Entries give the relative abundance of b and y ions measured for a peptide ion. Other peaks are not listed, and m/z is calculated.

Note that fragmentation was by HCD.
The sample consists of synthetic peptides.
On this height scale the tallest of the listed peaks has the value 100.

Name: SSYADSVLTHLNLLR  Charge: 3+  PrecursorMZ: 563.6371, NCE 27
    175.071:21% b2
    175.119:4% y1
    288.203:2% y2
    338.135:10% b3
    383.240:4% y6 2+
    401.287:1% y3
    409.172:4% b4
    433.764:5% y7 2+
    490.306:11% y8 2+
    515.330:6% y4
    524.199:1% b5
    539.840:8% y9 2+
    583.356:25% y10 2+
    611.231:1% b6
    628.414:6% y5
    640.870:72% y11 2+
    676.388:100% y12 2+
    757.920:70% y13 2+
    765.473:10% y6
    801.436:7% y14 2+
    866.521:12% y7
    979.605:8% y8
    1078.673:1% y9
    1165.705:1% y10
    1280.732:1% y11

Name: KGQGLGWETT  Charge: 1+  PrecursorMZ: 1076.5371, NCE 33
    120.066:2% y1
    186.124:15% b2
    221.113:4% y2
    314.182:35% b3
    350.156:5% y3
    371.204:24% b4
    484.288:100% b5
    541.309:41% b6
    593.257:3% y5
    706.341:3% y6
    727.389:73% b7
    763.362:14% y7
    856.431:78% b8
    891.421:7% y8
    948.442:10% y9
    957.479:41% b9

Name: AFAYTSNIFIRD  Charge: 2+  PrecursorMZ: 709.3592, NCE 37
    134.045:1% y1
    219.113:100% b2
    290.146:52% y2
    290.150:52% b3
    403.230:9% y3
    453.213:1% b4
    550.298:26% y4
    663.382:10% y5
    777.425:13% y6
    864.457:37% y7
    965.505:55% y8
    1128.568:30% y9
    1128.572:30% b10
    1199.605:29% y10

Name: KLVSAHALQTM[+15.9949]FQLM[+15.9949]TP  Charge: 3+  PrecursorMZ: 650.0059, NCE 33
    116.071:100% y1
    217.118:35% y2
    242.186:12% b2
    318.695:10% b6 2+
    341.255:6% b3
    354.214:9% b7 2+
    499.324:6% b5
    525.309:13% b10 2+
    598.826:37% b11 2+
    636.383:7% b6
    672.361:19% b12 2+
    707.420:12% b7
    736.390:44% b13 2+
    792.932:8% b14 2+
    820.504:12% b8

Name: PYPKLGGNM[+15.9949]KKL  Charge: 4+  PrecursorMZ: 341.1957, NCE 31
    132.102:32% y1
    243.639:8% b4 2+
    260.197:45% y2
    261.123:100% b2
    300.181:8% b5 2+
    325.189:12% y5 2+
    353.699:19% y6 2+
    358.176:7% b3
    367.886:21% y10 3+
    382.210:65% y7 2+
    388.292:27% y3
    422.241:7% y11 3+
    438.752:11% y8 2+
    486.271:9% b4
    502.800:14% y9 2+
    535.327:12% y4
    551.326:20% y10 2+
    706.392:7% y6
    763.413:43% y7
    876.497:19% y8

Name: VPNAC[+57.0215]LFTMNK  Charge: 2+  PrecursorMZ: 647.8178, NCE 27
    147.113:3% y1
    197.128:5% b2
    261.156:6% y2
    311.171:2% b3
    382.208:4% b4
    392.196:3% y3
    457.217:1% y7 2+
    493.244:6% y4
    542.239:2% b5
    549.757:1% y9 2+
    598.284:100% y10 2+
    640.312:7% y5
    655.323:2% b6
    753.396:5% y6
    802.392:2% b7
    903.439:2% b8
    913.427:10% y7
    984.464:11% y8
    1034.480:2% b9
    1098.507:19% y9
    1148.523:1% b10
    1195.560:5% y10

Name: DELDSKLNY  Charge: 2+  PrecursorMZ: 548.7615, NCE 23
    182.081:20% y1
    245.077:100% b2
    296.124:6% y2
    358.161:15% b3
    370.185:1% y6 2+
    409.208:2% y3
    426.727:11% y7 2+
    458.225:3% b8 2+
    473.188:6% b4
    491.248:1% y8 2+
    537.303:4% y4
    560.220:2% b5
    624.335:20% y5
    688.315:2% b6
    739.362:54% y6
    801.399:6% b7
    852.446:53% y7
    915.442:12% b8